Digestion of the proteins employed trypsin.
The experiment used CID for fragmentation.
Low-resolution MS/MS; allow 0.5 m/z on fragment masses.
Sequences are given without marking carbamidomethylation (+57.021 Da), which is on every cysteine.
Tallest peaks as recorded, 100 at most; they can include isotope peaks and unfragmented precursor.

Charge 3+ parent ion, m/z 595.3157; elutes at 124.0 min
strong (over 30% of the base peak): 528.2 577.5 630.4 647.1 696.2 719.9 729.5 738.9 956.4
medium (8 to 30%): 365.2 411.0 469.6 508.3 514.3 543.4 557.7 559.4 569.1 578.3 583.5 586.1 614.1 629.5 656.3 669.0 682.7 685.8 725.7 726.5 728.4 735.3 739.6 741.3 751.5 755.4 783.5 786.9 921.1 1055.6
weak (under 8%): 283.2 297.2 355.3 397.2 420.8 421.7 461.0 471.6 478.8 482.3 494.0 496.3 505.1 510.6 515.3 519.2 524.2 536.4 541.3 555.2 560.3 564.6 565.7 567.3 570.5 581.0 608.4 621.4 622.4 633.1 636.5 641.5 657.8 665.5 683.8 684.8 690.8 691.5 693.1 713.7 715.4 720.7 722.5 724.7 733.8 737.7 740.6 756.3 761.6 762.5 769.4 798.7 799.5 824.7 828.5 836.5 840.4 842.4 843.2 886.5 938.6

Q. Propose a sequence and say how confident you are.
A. VSQPEDVSNVVSFLAGK[Label:13C(6)15N(2)]
Certainty: 99%

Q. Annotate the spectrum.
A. y3 283.2, b3-H2O 297.2, b10++ 528.2, b5 541.3, y5 543.4, y6 630.4, b6 656.3, y14-H2O++ 726.5, y7 729.5, y14++ 735.3, b14++ 751.5, b7 755.4, b7 M+1 756.3, b15++ 786.9, y15++ 799.5, y8 828.5, b8 842.4, b9 956.4, b10 1055.6

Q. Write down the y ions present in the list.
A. y3, y5, y6, y7, y8, y14 and y15.

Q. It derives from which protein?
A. Diacetyl reductase [(S)-acetoin forming] (butA, P66775), residues 223 to 239.